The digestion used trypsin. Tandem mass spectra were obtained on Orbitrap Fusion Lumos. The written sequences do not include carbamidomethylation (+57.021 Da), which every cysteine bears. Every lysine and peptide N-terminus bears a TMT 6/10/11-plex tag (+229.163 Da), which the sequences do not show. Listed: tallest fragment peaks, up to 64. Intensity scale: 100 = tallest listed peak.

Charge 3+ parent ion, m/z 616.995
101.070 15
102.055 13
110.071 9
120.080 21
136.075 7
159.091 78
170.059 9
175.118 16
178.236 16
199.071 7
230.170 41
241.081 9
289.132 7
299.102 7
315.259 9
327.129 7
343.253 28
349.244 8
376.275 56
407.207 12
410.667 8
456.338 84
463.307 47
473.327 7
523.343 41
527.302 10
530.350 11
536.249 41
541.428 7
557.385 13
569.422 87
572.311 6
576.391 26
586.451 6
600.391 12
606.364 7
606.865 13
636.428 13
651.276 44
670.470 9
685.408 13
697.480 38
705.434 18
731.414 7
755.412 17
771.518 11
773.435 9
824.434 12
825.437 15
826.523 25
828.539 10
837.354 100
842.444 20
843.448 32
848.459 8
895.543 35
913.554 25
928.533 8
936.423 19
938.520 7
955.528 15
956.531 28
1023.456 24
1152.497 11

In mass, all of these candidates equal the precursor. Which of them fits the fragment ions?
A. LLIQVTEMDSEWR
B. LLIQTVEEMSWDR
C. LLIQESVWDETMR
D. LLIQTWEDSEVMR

Final answer: C, LLIQESVWDETMR.

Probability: 99%
Annotated peaks:
Imm-Q 101.070
Imm-E 102.055
Imm-W 159.091
y1+ 175.118
cleaved tag 230.170
y2-NH3+ 289.132
a1+ 315.259
b1+ 343.253
y3+ 407.207
y6-NH3++ 410.667
b2+ 456.338
y4+ 536.249
a3+ 541.428
b3+ 569.422
y5+ 651.276
b4+ 697.480
b5+ 826.523
y6+ 837.354
b6-H2O+ 895.543
b6+ 913.554
y7+ 936.423
y8+ 1023.456
y9+ 1152.497
Apparently also in the isolation window: IITLTGPTNAIFK, 3+, precursor 616.38. Ions: y1+ 376.275, y2+ 523.343, b3+ 557.385, y3+ 636.428, b4+ 670.470, b5+ 771.518, b6+ 828.539